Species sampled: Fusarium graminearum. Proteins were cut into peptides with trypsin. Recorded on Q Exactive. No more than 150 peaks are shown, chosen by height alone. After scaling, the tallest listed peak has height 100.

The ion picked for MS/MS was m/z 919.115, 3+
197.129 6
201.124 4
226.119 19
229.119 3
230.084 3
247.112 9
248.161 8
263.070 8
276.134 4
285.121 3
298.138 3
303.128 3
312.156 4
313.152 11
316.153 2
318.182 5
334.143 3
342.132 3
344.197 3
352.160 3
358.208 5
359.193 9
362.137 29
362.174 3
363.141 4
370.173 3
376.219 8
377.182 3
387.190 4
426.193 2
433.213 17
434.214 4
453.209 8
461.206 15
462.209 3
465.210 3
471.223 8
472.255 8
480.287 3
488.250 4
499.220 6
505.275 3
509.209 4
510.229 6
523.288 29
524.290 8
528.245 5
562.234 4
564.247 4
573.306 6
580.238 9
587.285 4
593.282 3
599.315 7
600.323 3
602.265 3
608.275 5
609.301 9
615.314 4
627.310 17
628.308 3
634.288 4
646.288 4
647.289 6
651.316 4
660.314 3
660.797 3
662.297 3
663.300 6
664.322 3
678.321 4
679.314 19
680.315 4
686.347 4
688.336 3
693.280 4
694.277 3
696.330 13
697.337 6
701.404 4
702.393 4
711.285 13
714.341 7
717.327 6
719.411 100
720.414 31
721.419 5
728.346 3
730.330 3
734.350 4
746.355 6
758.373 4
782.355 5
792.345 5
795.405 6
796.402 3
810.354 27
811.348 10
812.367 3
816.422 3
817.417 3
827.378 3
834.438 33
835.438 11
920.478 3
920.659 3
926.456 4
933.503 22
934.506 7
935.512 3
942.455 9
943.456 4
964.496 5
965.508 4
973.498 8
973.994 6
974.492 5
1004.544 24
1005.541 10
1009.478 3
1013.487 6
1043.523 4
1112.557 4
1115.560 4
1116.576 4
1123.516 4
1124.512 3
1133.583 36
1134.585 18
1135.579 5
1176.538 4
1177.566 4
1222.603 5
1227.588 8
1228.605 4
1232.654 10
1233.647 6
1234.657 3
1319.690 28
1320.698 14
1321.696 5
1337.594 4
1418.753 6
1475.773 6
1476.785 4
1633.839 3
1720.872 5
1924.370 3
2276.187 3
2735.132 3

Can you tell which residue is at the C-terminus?
K = lysine.

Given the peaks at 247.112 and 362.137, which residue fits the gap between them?
Gap of 115.025 observed, consistent with residue mass 115.027 for aspartate (D).

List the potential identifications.
VM(+15.99)DVFAMPQSGTGVSVEAVDPVFQTK
Reliability: 0.99
Other candidates: none

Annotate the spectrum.
internal PV 197.13
internal VE-CO 201.12
internal PQ 226.12
internal VE 229.12
b2 247.11
y2 248.16
internal M(+15.99)D 263.07
internal FQ 276.13
b3-CH4SO 298.14
internal SGTG 303.13
internal VDP 312.16
internal PQS 313.15
internal SVE 316.15
internal VFA 318.18
a3 334.14
internal PVF 344.20
y3-H2O 358.21
y3-NH3 359.19
b3 362.14
internal DVF 362.17
b3 13C 363.14
internal PQSG 370.17
y3 376.22
internal FQT 377.18
internal SVEA 387.19
a4 433.21
a4 13C 434.21
b4 461.21
b4 13C 462.21
internal PQSGT 471.22
internal PVFQ 472.26
y4-H2O 505.28
internal M(+15.99)DVF 509.21
y4 523.29
y4 13C 524.29
internal PQSGTG 528.25
internal PVFQT 573.31
b5 608.28
b6-CH4SO 615.31
a6 651.32
b6 679.31
b6 13C 680.32
y6-H2O 701.40
y6 719.41
y6 13C 720.41
y6 13C2 721.42
b7-CH4SO 746.36
a7 782.36
b7-H2O 792.35
b7 810.35
y7-H2O 816.42
y7 834.44
y7 13C 835.44
y8 933.50
y8 13C 934.51
y8 13C2 935.51
y19-H2O++ 964.50
y19++ 973.50
y19++ 13C 973.99
y19++ 13C2 974.49
y9 1004.54
y9 13C 1005.54
y10 1133.58
y10 13C 1134.59
y10 13C2 1135.58
y11 1232.65
y12 1319.69
y12 13C 1320.70
y12 13C2 1321.70
b13 1337.59
y13 1418.75
y14 1475.77
y14 13C 1476.79
y16 1633.84
y17 1720.87

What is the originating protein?
MPN domain-containing protein (FUG_LOCUS258136, A0A2H3HNF8, Gibberella zeae), residues 72 to 97.

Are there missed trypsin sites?
Zero.